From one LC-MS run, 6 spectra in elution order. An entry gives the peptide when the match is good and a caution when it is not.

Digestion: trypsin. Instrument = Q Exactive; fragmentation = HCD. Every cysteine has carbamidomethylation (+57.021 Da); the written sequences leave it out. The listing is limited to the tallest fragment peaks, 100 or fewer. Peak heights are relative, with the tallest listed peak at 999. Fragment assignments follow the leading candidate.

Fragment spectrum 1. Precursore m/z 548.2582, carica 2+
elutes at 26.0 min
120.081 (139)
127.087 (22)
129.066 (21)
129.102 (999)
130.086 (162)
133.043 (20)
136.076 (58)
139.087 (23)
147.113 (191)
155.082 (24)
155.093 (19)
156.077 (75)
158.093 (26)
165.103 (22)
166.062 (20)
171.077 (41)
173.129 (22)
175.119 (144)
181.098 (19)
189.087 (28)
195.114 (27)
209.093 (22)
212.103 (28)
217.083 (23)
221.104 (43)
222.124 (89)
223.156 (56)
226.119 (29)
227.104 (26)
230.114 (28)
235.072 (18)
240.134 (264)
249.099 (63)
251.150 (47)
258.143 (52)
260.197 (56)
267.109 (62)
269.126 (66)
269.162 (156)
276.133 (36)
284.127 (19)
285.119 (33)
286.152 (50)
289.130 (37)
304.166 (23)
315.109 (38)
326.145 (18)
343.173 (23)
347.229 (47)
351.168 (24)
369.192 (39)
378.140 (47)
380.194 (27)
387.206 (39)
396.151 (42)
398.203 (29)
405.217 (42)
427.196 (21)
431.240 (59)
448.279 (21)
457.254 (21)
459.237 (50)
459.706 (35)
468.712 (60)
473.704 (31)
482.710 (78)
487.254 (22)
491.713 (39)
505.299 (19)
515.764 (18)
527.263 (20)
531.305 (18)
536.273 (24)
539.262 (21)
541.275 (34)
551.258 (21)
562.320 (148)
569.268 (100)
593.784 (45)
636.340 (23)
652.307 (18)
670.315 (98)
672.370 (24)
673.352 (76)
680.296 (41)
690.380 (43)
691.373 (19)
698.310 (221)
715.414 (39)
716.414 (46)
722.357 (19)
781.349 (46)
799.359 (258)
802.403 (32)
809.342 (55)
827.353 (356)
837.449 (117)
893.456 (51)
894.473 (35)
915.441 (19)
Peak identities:
m/z 269.162: y_2
m/z 398.203: y_3
m/z 286.152: b_2
m/z 343.173: b_3
m/z 569.268: b_5
m/z 698.310: b_6
m/z 827.353: b_7
m/z 482.710: b_8 2+
m/z 251.150: y_2-H2O
m/z 380.194: y_3-H2O
m/z 269.126: b_2-NH3
m/z 326.145: b_3-NH3
m/z 212.103: b_4-NH3 2+
m/z 551.258: b_5-H2O
m/z 276.133: b_5-H2O 2+
m/z 680.296: b_6-H2O
m/z 809.342: b_7-H2O
m/z 473.704: b_8-H2O 2+
m/z 541.275: a_5
m/z 670.315: a_6
m/z 799.359: a_7
m/z 378.140: int. EEH-H2O
m/z 396.151: int. EEH
Likeliest peptide: ERGPEEEHL
Reliability: 0.99
Other contenders: none
Mods: none | Peptide ends: one end was not made by the enzyme | Residues whose order the peaks leave open: E1-R2, P4-E5

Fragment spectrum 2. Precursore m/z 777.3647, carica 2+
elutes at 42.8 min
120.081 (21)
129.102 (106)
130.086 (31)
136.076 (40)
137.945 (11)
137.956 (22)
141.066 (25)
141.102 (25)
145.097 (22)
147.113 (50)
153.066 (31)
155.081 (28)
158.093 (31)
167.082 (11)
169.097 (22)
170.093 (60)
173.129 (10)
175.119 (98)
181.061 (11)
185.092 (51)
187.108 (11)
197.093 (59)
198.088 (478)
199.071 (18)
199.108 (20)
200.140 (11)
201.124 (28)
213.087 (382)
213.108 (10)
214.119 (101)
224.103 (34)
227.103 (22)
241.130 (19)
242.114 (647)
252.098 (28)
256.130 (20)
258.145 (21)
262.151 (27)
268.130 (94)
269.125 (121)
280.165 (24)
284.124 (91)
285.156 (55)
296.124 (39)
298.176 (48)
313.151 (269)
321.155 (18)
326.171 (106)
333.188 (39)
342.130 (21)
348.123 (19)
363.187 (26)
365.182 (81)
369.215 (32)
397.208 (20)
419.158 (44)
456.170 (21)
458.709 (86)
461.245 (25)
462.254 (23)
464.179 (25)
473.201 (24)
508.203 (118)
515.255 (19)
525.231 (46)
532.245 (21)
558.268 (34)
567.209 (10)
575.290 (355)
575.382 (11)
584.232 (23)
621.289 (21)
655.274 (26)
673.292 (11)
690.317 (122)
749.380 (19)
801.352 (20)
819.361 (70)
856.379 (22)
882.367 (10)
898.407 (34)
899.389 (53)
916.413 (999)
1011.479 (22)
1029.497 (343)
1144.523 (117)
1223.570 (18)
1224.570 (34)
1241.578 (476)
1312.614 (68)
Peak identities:
m/z 175.119: y_1
m/z 262.151: y_2
m/z 333.188: y_3
m/z 461.245: y_4
m/z 575.290: y_5
m/z 690.317: y_6
m/z 819.361: y_7
m/z 916.413: y_8
m/z 458.709: y_8 2+
m/z 1029.497: y_9
m/z 515.255: y_9 2+
m/z 1144.523: y_10
m/z 1241.578: y_11
m/z 621.289: y_11 2+
m/z 1312.614: y_12
m/z 242.114: b_2
m/z 313.151: b_3
m/z 525.231: b_5
m/z 158.093: y_1-NH3
m/z 558.268: y_5-NH3
m/z 673.292: y_6-NH3
m/z 801.352: y_7-H2O
m/z 898.407: y_8-H2O
m/z 899.389: y_8-NH3
m/z 1011.479: y_9-H2O
m/z 1223.570: y_11-H2O
m/z 224.103: b_2-H2O
m/z 296.124: b_3-NH3
m/z 508.203: b_5-NH3
m/z 214.119: a_2
m/z 285.156: a_3
m/z 141.102: int. AP-CO
m/z 169.097: int. AP
m/z 185.092: int. PD-CO
m/z 199.108: int. PE-CO
m/z 213.087: int. PD
m/z 227.103: int. PE
m/z 284.124: int. APD
m/z 326.171: int. PDL
m/z 342.130: int. PED
m/z 397.208: int. APDL
m/z 456.170: int. PEDN
m/z 584.232: int. PEDNQ
Likeliest peptide: (+26)-TNAPDLPEDNQASR
Reliability: 0.85
Other contenders: something unlisted - 0.15
Mods: an acetaldehyde adduct on the N-terminus | Residues whose order the peaks leave open: T1-N2

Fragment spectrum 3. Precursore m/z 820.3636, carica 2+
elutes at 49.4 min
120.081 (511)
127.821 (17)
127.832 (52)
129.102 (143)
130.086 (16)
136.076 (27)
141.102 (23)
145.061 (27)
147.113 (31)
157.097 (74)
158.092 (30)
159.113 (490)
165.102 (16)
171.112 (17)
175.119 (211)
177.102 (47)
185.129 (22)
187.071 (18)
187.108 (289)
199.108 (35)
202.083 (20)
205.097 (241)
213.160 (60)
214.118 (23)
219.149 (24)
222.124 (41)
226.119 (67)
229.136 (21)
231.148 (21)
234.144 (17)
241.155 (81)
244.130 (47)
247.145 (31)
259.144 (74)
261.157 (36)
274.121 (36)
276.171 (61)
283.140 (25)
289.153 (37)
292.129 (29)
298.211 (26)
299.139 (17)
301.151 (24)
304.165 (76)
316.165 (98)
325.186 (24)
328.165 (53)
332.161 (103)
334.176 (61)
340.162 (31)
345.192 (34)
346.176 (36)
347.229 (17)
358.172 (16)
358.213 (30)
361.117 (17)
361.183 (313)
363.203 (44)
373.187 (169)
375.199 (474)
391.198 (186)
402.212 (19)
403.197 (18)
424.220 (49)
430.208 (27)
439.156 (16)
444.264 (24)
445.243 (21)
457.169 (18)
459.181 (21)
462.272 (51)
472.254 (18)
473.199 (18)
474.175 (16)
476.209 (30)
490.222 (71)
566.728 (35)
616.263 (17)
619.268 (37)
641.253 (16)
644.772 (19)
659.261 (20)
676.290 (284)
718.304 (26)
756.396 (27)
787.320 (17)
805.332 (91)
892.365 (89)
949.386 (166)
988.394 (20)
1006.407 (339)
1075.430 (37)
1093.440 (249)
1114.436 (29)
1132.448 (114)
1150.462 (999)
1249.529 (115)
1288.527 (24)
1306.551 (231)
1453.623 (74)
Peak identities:
m/z 175.119: y_1
m/z 375.199: y_3
m/z 490.222: y_4
m/z 619.268: y_5
m/z 676.290: y_6
m/z 805.332: y_7
m/z 892.365: y_8
m/z 949.386: y_9
m/z 1006.407: y_10
m/z 1093.440: y_11
m/z 1150.462: y_12
m/z 1249.529: y_13
m/z 1306.551: y_14
m/z 1453.623: y_15
m/z 187.108: b_2
m/z 334.176: b_3
m/z 391.198: b_4
m/z 158.092: y_1-NH3
m/z 301.151: y_2-NH3
m/z 358.172: y_3-NH3
m/z 473.199: y_4-NH3
m/z 659.261: y_6-NH3
m/z 787.320: y_7-H2O
m/z 988.394: y_10-H2O
m/z 1075.430: y_11-H2O
m/z 1132.448: y_12-H2O
m/z 566.728: y_12-H2O 2+
m/z 616.263: y_13-H2O 2+
m/z 644.772: y_14-H2O 2+
m/z 718.304: y_15-H2O 2+
m/z 316.165: b_3-H2O
m/z 373.187: b_4-H2O
m/z 472.254: b_5-H2O
m/z 159.113: a_2
m/z 363.203: a_4
m/z 129.102: int. GV-CO
m/z 145.061: int. GS
m/z 157.097: int. GV
m/z 177.102: int. FG-CO
m/z 187.071: int. EG
m/z 202.083: int. GSG
m/z 205.097: int. FG
m/z 214.118: int. GVG
m/z 219.149: int. VF-CO
m/z 226.119: int. VGS-H2O
m/z 244.130: int. VGS
m/z 247.145: int. VF
m/z 304.165: int. VFG
m/z 120.081: Imm-F
Likeliest peptide: SVFGVGSGGSEGEDGE(me)R
Reliability: 0.80
Other contenders: SVFGVGSGGSEGE(me)DGER - 0.05; something unlisted - 0.15

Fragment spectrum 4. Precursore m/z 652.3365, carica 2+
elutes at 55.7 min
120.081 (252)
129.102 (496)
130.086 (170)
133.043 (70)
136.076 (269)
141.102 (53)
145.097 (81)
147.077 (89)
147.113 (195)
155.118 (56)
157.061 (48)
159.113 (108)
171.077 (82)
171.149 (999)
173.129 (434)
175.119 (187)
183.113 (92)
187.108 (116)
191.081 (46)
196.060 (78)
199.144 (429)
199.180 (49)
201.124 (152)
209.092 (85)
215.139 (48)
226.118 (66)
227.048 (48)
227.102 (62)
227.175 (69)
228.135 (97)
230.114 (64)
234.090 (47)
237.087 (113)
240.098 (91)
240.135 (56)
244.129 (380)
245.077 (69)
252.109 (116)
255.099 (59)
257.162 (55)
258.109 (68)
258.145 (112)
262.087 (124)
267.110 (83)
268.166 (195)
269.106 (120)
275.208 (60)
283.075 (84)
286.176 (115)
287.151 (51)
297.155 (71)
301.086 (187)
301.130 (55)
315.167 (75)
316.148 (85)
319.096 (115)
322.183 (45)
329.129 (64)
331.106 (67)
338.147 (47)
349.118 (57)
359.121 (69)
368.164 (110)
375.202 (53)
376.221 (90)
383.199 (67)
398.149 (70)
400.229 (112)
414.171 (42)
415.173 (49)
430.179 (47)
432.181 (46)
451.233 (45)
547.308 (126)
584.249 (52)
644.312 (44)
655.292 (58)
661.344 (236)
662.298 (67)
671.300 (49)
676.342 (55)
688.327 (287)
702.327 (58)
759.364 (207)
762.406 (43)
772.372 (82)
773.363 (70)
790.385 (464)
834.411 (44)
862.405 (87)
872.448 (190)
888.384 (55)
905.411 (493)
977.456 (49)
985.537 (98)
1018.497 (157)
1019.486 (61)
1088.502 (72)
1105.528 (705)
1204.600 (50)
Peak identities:
m/z 147.077: y_1
m/z 244.129: y_2
m/z 400.229: y_3
m/z 661.344: y_5
m/z 790.385: y_6
m/z 905.411: y_7
m/z 1018.497: y_8
m/z 1105.528: y_9
m/z 1204.600: y_10
m/z 199.144: b_2
m/z 286.176: b_3
m/z 226.118: y_2-H2O
m/z 227.102: y_2-NH3
m/z 644.312: y_5-NH3
m/z 772.372: y_6-H2O
m/z 773.363: y_6-NH3
m/z 888.384: y_7-NH3
m/z 1088.502: y_9-NH3
m/z 268.166: b_3-H2O
m/z 171.149: a_2
m/z 159.113: int. VS-CO
m/z 173.129: int. SL-CO
m/z 183.113: int. SL-H2O
m/z 187.108: int. VS
m/z 201.124: int. SL
m/z 245.077: int. DE
m/z 359.121: int. DEN
m/z 120.081: Imm-F
Likeliest peptide: VVSLDENFRPQ
Reliability: 0.99
Other contenders: none
Mods: none | Peptide ends: one end was not made by the enzyme | Residues whose order the peaks leave open: N7-F8

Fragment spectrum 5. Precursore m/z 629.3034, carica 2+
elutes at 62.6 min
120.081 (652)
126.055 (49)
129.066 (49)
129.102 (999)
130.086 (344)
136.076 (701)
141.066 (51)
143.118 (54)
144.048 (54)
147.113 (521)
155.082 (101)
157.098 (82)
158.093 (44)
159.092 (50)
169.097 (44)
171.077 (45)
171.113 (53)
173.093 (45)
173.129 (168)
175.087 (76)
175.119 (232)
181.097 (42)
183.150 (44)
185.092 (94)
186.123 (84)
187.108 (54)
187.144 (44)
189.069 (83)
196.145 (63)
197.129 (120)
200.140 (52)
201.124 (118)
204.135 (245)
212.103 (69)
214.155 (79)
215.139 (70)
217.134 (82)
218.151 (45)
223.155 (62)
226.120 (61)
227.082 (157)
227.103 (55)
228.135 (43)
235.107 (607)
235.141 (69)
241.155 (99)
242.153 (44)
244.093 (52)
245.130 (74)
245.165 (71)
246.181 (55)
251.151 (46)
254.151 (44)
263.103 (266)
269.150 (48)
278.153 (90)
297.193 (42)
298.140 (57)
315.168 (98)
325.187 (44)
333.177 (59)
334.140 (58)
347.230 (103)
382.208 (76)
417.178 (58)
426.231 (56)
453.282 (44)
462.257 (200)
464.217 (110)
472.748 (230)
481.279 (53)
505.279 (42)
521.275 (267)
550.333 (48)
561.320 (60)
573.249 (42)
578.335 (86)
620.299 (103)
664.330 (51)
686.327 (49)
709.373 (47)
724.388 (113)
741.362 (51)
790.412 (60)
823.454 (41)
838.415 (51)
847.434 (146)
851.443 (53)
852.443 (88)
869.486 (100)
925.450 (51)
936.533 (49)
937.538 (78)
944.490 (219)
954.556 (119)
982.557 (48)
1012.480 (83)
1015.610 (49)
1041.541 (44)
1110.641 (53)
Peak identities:
m/z 147.113: y_1
m/z 278.153: y_2
m/z 505.279: y_4
m/z 620.299: y_5
m/z 925.450: y_8
m/z 1012.480: y_9
m/z 245.130: b_2
m/z 129.102: y_1-H2O
m/z 130.086: y_1-NH3
m/z 217.134: a_2
m/z 120.081: Imm-F
Likeliest peptide: FPSGTFDQVMK via the M+1 peak
Reliability: 0.75
Other contenders: something unlisted - 0.25

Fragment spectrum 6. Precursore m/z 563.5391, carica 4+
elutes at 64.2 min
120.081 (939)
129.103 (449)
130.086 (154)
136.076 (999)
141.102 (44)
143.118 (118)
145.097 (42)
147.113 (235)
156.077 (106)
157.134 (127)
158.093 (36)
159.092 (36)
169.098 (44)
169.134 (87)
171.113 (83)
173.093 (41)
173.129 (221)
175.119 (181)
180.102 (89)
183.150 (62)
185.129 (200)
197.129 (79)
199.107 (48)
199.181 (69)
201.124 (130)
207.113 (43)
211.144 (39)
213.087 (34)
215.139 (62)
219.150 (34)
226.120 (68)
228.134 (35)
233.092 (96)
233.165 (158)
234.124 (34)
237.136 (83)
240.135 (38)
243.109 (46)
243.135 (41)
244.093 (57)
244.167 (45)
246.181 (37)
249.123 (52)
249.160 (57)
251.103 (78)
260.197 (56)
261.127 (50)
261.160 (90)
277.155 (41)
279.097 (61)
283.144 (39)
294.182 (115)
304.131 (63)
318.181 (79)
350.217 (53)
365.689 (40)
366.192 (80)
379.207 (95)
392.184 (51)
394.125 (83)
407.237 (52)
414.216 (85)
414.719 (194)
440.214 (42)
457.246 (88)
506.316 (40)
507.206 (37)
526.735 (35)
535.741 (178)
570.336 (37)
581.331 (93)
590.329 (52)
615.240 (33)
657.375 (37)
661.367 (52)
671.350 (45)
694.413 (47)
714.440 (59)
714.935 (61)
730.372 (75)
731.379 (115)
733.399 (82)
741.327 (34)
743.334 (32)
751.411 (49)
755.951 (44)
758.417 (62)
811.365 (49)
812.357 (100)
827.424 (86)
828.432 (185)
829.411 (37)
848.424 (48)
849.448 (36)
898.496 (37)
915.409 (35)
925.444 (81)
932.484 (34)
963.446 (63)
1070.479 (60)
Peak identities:
m/z 156.077: y_1
m/z 243.109: y_2
m/z 251.103: y_4 2+
m/z 615.240: y_5
m/z 743.334: y_6
m/z 1070.479: y_9
m/z 535.741: y_9 2+
m/z 237.136: b_2
m/z 350.217: b_3
m/z 407.237: b_4
m/z 506.316: b_5
m/z 751.411: b_8
m/z 898.496: b_9
m/z 526.735: y_9-H2O 2+
m/z 733.399: b_8-H2O
m/z 120.081: Imm-F
Likeliest peptide: VHLGVSSAFLAVPTEKNEESH
Reliability: 0.95
Other contenders: none
Mods: none | Peptide ends: one end was not made by the enzyme | Residues whose order the peaks leave open: V1-H2, S6-A8, L10-V12, P13-E15